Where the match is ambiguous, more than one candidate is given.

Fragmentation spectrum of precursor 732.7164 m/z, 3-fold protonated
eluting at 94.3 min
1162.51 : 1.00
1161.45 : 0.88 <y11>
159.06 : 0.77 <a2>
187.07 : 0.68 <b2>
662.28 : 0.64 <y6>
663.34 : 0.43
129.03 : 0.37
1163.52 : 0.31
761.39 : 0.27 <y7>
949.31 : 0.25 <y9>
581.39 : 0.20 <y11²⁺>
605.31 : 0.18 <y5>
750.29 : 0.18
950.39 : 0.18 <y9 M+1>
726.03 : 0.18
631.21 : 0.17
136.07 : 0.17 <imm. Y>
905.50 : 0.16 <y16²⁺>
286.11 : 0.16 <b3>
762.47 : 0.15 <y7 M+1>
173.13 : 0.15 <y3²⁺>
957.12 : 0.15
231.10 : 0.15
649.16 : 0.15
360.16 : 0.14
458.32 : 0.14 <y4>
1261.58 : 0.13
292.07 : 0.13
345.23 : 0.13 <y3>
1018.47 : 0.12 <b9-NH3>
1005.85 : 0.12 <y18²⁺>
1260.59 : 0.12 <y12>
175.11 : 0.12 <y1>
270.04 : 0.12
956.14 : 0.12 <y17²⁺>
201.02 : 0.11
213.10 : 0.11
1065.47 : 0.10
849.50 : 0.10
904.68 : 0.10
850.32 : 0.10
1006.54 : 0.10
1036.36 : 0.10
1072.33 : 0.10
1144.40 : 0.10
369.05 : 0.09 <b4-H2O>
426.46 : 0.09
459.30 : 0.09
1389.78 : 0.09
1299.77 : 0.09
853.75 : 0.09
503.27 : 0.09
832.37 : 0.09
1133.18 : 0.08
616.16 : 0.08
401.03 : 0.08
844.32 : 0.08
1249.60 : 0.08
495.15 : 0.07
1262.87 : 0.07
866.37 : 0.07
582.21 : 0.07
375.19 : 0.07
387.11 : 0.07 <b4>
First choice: SVVTEEYKVPDGMVGFIIGR
Confidence in the match: 0.99
Next best: none in contention
Modifications: none
Formula: C99H158N24O30S
Matched intensity: 49%
Bond coverage: 12 of 19
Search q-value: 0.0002
Source protein: Far upstream element-binding protein 1 (fubp1.L, Q6IRB9)
Protein positions: 87-106
Species: Xenopus laevis
Neutral mass: 2195.127 Da
Residues the ladder does not order: S1-V2, E5-K8, P10-D11, G12-M13, I18-G19

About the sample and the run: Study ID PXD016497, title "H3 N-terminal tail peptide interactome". The biological material was derived from Xenopus laevis. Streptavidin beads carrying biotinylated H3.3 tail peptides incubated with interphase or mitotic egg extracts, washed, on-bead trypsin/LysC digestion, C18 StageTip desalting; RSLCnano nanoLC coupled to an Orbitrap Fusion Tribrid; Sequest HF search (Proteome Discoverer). Proteolysis: trypsin. Fragmentation: HCD. Expect fragment mass errors of up to 0.5 m/z.